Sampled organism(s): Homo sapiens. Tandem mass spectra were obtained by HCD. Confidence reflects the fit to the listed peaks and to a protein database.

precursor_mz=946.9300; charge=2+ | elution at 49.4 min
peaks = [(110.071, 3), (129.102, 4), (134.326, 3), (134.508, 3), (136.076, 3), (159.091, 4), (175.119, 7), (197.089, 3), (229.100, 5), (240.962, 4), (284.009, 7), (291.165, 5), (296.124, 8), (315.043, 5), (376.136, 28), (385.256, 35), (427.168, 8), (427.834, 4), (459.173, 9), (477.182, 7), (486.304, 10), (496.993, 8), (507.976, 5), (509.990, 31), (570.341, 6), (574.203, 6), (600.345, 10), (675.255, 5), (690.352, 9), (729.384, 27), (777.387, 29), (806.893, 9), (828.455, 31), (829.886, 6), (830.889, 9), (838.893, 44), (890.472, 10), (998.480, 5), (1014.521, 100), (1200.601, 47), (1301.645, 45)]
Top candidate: ESPMM[Oxidation]TWGEVENTPLR
Probability correct: 0.95
Alternative assignments: ESPM[Oxidation]MTWGEVENTPLR, 0.05
The site of the modification is ambiguous.
Modified residues: oxidation on M5
Chemical formula: C80H125N21O28S2
Precursor error: +0.5 ppm
From protein: Splicing factor ESS-2 homolog (ESS2, Q96DF8)
Organism: Homo sapiens
Fragment ions for the leading candidate:
- 175.119: y1+
- 385.256: y3+
- 486.304: y4+
- 600.345: y5+
- 729.384: y6+
- 828.455: y7+
- 1014.521: y9+
- 1200.601: y10+
- 1301.645: y11+
- 838.893: y14++
- 806.893: y14-CH4SO++
- 829.886: y14-H2O++
- 296.124: b3-H2O+
- 427.168: b4-H2O+
- 574.203: b5-H2O+
- 229.100: int PM
- 376.136: int PMM[Oxidation]
- 477.182: int PMM[Oxidation]T
- 159.091: imm(W)